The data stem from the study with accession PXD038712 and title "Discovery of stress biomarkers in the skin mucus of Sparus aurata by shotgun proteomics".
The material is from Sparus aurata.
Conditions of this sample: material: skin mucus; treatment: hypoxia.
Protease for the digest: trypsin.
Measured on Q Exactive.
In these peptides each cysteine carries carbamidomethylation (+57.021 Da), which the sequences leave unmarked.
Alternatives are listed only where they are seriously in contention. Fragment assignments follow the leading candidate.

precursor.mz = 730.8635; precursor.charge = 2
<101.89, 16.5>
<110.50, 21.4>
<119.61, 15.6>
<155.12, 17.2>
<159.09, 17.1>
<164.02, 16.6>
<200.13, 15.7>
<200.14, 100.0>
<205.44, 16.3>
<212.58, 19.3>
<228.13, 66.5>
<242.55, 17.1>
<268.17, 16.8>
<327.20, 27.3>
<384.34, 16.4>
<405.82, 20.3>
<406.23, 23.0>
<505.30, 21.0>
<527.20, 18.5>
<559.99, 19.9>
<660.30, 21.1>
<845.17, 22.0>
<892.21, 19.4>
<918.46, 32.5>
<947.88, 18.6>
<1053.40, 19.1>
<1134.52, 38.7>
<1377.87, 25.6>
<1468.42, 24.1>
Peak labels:
406.23,y4
505.30,y5
1134.52,y11
228.13,b2
327.20,b3
200.14,a2
Candidate: NLVNDDDAVVASTK
P(correct): 0.90
PTMs: none
Elemental formula: C60H101N17O25
Theoretical neutral mass: 1459.7155 Da
Error: -2.1 ppm
Share of listed intensity explained: 38%
Bonds covered: 4 of 13
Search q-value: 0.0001
Neutral mass: 1459.712 Da